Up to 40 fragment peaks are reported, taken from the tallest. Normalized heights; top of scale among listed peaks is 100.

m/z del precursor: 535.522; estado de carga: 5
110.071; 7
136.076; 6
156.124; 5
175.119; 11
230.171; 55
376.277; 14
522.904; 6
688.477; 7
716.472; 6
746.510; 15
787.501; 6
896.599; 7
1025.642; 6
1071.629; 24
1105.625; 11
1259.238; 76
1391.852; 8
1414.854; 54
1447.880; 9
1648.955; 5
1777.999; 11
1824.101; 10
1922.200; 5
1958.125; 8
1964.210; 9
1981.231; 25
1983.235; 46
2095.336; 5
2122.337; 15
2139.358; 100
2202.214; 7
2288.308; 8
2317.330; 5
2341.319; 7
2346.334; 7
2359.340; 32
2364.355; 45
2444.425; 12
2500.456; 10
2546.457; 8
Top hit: (tmt)-EK(tmt)PK(tmt)EDAYEYK(tmt)K(tmt) [probable]
PTMs: a TMT 6/10/11-plex tag on the N-terminus, a TMT 6/10/11-plex tag on K2, a TMT 6/10/11-plex tag on K4, a TMT 6/10/11-plex tag on K11 and a TMT 6/10/11-plex tag on K12
Theoretical neutral mass: 2672.5763 Da
Measured neutral mass: 2672.574 Da
Ions assigned: 136.076 is imm Y, 230.171 is whole tag, 376.277 is y1, 688.477 is a2, 716.472 is b2, 896.599 is y3, 1025.642 is y4, 1414.854 is b6, 1648.955 is b8, 1777.999 is b9, 1958.125 is y10

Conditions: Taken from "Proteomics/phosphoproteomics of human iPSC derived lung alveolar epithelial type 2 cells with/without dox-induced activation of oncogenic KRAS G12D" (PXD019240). The sample under study is from Homo sapiens. Sample conditions: strain: iPSC line with NKX2-1 GFP and SFTPC tdTomato reporters; material: iPSC-derived alveolar epithelial type 2 cells; genotype: doxycycline-inducible KRAS G12D in AAVS1; extract: whole proteome; tmt mix: doxycycline vs vehicle. The protease here was trypsin. The mass spectrometer was Q Exactive HF-X. The software merged each recognised isotope cluster into one peak at charge 1.